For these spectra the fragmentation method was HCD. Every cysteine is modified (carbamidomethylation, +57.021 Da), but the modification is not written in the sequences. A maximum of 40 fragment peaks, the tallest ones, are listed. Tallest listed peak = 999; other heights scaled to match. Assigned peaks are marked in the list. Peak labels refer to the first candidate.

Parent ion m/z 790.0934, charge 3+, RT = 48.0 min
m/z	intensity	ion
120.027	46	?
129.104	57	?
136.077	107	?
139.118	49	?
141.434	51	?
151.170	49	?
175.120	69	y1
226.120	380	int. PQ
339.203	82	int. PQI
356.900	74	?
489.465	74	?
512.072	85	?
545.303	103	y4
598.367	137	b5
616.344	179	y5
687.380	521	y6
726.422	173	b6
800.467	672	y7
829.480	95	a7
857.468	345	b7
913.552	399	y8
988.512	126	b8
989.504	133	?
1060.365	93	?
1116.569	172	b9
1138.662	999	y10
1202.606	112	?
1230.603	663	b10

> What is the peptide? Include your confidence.
  RQLTVQMMQNPQILAALQER | 0.99

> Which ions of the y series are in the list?
y1, y4, y5, y6, y7, y8 and y10.

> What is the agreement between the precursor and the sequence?
theoretical_mz=790.0911; error=+2.9 ppm.

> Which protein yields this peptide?
Nucleosome assembly protein 1-like 1 (NAP1L1, P55209), residues 36 to 55.